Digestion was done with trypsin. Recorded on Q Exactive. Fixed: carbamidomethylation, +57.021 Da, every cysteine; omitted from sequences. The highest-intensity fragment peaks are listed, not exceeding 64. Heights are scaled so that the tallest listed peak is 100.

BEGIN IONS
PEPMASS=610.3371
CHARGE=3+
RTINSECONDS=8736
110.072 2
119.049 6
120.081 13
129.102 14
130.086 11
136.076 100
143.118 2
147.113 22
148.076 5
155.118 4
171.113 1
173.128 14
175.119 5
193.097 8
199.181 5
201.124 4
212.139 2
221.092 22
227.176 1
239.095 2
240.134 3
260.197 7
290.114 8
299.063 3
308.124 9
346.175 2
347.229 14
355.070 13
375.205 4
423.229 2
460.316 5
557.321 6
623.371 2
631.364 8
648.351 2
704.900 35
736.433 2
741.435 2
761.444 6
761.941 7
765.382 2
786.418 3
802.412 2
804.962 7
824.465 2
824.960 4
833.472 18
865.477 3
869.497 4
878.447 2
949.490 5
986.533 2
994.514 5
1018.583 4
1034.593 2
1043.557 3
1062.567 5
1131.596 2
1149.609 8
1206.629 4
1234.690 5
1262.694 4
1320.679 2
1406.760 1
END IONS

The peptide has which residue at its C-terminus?
Lysine [K].

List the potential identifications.
YGSIFSRPQGLYISLK
Estimated confidence: 0.99
Other contenders: none close

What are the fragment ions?
m/z 147.113: y1
m/z 260.197: y2
m/z 347.229: y3
m/z 460.316: y4
m/z 623.371: y5
m/z 1018.583: y9
m/z 631.364: y11(2+)
m/z 704.900: y12(2+)
m/z 761.444: y13(2+)
m/z 804.962: y14(2+)
m/z 833.472: y15(2+)
m/z 221.092: b2
m/z 308.124: b3
m/z 1206.629: b11
m/z 129.102: y1-H2O
m/z 130.086: y1-NH3
m/z 824.465: y15-H2O(2+)
m/z 824.960: y15-NH3(2+)
m/z 290.114: b3-H2O
m/z 193.097: a2
m/z 143.118: int(GL-CO)
m/z 171.113: int(GL)
m/z 173.128: int(SI-CO)
m/z 201.124: int(SI)
m/z 120.081: immonium F
m/z 136.076: immonium Y
m/z 761.941: y13(2+) iso1